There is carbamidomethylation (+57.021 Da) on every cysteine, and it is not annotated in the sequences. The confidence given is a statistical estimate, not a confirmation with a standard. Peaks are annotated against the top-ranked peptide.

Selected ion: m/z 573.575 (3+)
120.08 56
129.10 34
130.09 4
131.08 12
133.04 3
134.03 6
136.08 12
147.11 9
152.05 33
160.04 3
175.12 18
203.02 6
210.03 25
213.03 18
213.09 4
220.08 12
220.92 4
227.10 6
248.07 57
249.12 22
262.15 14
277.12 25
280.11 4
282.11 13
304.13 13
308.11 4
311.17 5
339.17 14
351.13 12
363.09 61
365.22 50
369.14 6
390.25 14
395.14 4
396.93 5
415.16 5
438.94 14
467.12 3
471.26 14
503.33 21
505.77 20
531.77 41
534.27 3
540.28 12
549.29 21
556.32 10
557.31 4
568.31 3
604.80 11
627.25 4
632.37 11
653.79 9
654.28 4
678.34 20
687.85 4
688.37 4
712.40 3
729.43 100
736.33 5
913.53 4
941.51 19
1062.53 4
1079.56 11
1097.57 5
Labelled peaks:
175.12: y1 +R
262.15: y2 +S
390.25: y3 +K
503.33: y4 +L
632.37: y5 +E
729.43: y6 +P
365.22: y6++
941.51: y8 +PD
471.26: y8++
736.33: y12++
248.07: b2 +SC
395.14: b3 +F
712.40: y6-NH3
505.77: y9-H3PO4++
1097.57: y10-H3PO4
549.29: y10-H3PO4++
653.79: y11-H2O++
654.28: y11-NH3++
220.08: a2
213.09: internal PD
227.10: internal PE
249.12: internal FE-CO
277.12: internal FE
280.11: internal CF-CO
308.11: internal CF
467.12: internal SS(+79.97)PD
120.08: immonium F
133.04: immonium C(cam)
Call: SCFESS(+79.97)PDPELKSR
Assignment confidence: probable
Other contenders: none close
Mods: phosphorylation on S6 | Molecular formula: C68H108N19O29PS | Calculated mass: 1717.7019 Da | Explained intensity: 54%

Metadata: The sample analysed here came from Homo sapiens. Recorded for this sample: material: cell lysate; extract: anti-MYC control immunoprecipitation. Analysis was carried out on Q Exactive.